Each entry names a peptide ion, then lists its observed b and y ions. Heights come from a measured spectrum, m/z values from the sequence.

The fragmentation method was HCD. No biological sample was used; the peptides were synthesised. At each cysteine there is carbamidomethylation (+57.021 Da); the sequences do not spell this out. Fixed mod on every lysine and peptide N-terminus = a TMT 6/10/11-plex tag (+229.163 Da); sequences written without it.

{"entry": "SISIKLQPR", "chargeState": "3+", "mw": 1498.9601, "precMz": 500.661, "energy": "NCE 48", "peaks": [[175.119, 490, "y(1)"], [257.161, 20, "y(4) 2+"], [272.172, 440, "y(2)"], [317.202, 530, "b(1)"], [400.230, 90, "y(3)"], [430.286, 360, "b(2)"], [435.790, 30, "y(5) 2+"], [494.334, 1000, "b(5) 2+"], [513.314, 170, "y(4)"], [517.318, 830, "b(3)"], [535.848, 100, "y(7) 2+"], [550.876, 140, "b(6) 2+"], [592.390, 40, "y(8) 2+"], [614.905, 50, "b(7) 2+"], [630.402, 260, "b(4)"], [870.572, 30, "y(5)"], [1070.688, 60, "y(7)"]]}

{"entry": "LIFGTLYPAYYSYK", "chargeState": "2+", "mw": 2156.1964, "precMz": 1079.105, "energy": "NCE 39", "peaks": [[343.254, 1000, "b(1)"], [376.276, 880, "y(1)"], [456.338, 690, "b(2)"], [539.339, 280, "y(2)"], [603.407, 240, "b(3)"], [626.371, 330, "y(3)"], [660.428, 220, "b(4)"], [761.476, 510, "b(5)"], [789.434, 250, "y(4)"], [874.560, 480, "b(6)"], [952.498, 160, "y(5)"], [1023.535, 50, "y(6)"], [1037.623, 300, "b(7)"], [1120.588, 530, "y(7)"], [1205.713, 30, "b(9)"], [1283.651, 110, "y(8)"], [1368.776, 30, "b(10)"], [1396.735, 50, "y(9)"], [1554.804, 30, "y(11)"], [1701.873, 30, "y(12)"]]}

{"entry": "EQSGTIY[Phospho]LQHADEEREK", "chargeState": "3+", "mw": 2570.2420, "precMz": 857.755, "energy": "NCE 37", "peaks": [[331.213, 490, "y(3) 2+"], [359.213, 650, "b(1)"], [376.276, 510, "y(1)"], [395.735, 380, "y(4) 2+"], [460.256, 1000, "y(5) 2+"], [487.271, 380, "b(2)"], [505.318, 230, "y(2)"], [517.769, 260, "y(6) 2+"], [553.288, 300, "y(7) 2+"], [574.303, 170, "b(3)"], [621.817, 590, "y(8) 2+"], [631.325, 110, "b(4)"], [661.419, 120, "y(3)"], [685.847, 140, "y(9) 2+"], [732.373, 440, "b(5)"], [733.848, 100, "b(10) 2+"], [742.389, 150, "y(10) 2+"], [790.462, 150, "y(4)"], [826.880, 140, "b(12) 2+"], [845.457, 480, "b(6)"], [891.401, 70, "b(13) 2+"], [919.505, 190, "y(5)"], [999.480, 130, "y(14) 2+"], [1034.532, 230, "y(6)"], [1105.569, 260, "y(7)"], [1201.570, 100, "b(8)"], [1242.628, 220, "y(8)"], [1329.629, 110, "b(9)"]]}

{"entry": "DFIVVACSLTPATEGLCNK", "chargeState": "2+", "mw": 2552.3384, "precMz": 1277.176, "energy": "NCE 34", "peaks": [[345.197, 320, "b(1)"], [376.276, 190, "y(1)"], [490.319, 130, "y(2)"], [492.266, 470, "b(2)"], [605.350, 870, "b(3)"], [650.349, 220, "y(3)"], [704.418, 1000, "b(4)"], [763.433, 50, "y(4)"], [803.486, 660, "b(5)"], [820.455, 330, "y(5)"], [874.524, 320, "b(6)"], [949.497, 110, "y(6)"], [1034.554, 130, "b(7)"], [1050.545, 160, "y(7)"], [1121.586, 190, "b(8)"], [1218.635, 820, "y(9)"], [1234.670, 90, "b(9)"], [1319.683, 250, "y(10)"], [1335.718, 190, "b(10)"], [1432.771, 80, "y(11)"], [1519.799, 80, "y(12)"], [1679.829, 70, "y(13)"], [1733.898, 30, "b(14)"], [1750.867, 130, "y(14)"], [1849.935, 60, "y(15)"], [1949.003, 30, "y(16)"]]}

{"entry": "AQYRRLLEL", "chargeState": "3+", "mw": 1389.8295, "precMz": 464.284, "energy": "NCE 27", "peaks": [[132.102, 1000, "y(1)"], [261.145, 136, "y(2)"], [301.207, 91, "b(1)"], [374.229, 45, "y(3)"], [374.719, 182, "b(4) 2+"], [429.266, 227, "b(2)"], [452.769, 409, "b(5) 2+"], [481.793, 91, "y(7) 2+"], [487.313, 136, "y(4)"], [545.822, 45, "y(8) 2+"], [630.375, 91, "b(8) 2+"], [643.414, 91, "y(5)"]]}

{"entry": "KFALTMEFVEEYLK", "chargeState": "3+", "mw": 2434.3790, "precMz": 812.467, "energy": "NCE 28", "peaks": [[294.218, 20, "b(1) 2+"], [376.276, 510, "y(1)"], [403.270, 60, "b(3) 2+"], [459.812, 100, "b(4) 2+"], [489.360, 410, "y(2)"], [510.336, 130, "b(5) 2+"], [575.857, 170, "b(6) 2+"], [578.826, 20, "y(7) 2+"], [640.378, 660, "b(7) 2+"], [652.423, 420, "y(3)"], [713.912, 960, "b(8) 2+"], [763.446, 1000, "b(9) 2+"], [781.466, 320, "y(4)"], [827.968, 760, "b(10) 2+"], [892.489, 780, "b(11) 2+"], [910.508, 510, "y(5)"], [918.618, 20, "b(4)"], [974.021, 260, "b(12) 2+"], [1009.577, 140, "y(6)"], [1030.563, 140, "b(13) 2+"], [1156.645, 80, "y(7)"], [1279.748, 30, "b(7)"], [1285.688, 30, "y(8)"]]}

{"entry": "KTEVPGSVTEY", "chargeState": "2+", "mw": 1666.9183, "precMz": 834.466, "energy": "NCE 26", "peaks": [[182.081, 30, "y(1)"], [311.124, 30, "y(2)"], [412.171, 70, "y(3)"], [507.323, 60, "b(5) 2+"], [511.240, 10, "y(4)"], [535.834, 90, "b(6) 2+"], [579.350, 560, "b(7) 2+"], [587.428, 60, "b(1)"], [628.884, 740, "b(8) 2+"], [679.408, 750, "b(9) 2+"], [688.476, 20, "b(2)"], [743.930, 1000, "b(10) 2+"], [752.346, 370, "y(7)"], [817.518, 200, "b(3)"], [851.415, 30, "y(8)"], [916.587, 470, "b(4)"], [1070.661, 30, "b(6)"], [1157.693, 80, "b(7)"], [1256.761, 110, "b(8)"], [1357.809, 30, "b(9)"]]}